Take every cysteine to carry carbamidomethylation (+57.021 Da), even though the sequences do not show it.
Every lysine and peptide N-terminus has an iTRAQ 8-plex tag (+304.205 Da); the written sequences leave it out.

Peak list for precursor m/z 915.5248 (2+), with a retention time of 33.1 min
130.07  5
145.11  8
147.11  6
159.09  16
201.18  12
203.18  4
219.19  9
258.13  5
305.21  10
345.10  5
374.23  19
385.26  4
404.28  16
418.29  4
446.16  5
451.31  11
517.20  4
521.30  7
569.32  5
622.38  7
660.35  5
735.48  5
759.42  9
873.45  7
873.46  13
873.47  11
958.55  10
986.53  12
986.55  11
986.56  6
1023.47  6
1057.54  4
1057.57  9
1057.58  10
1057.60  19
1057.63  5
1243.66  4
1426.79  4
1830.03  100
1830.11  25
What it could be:
1. VFAIMEQQQK: highly likely
Bond coverage: 4 of 9
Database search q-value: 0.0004
Observed mass: 1829.035 Da
Stretches of unproven order: F2-A3, M5-Q9
Fragment assignments: 404.28 = b1, 451.31 = y1, 622.38 = b3, 735.48 = b4, 1426.79 = y9

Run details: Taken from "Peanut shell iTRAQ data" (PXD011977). Sample species: Arachis hypogaea. Sample conditions: run type: fraction series; material: shell; extract: high-pH reversed-phase peptide fraction; itraq channels: mixed treatment conditions. Digestion was done with trypsin. MS instrument: TripleTOF 5600.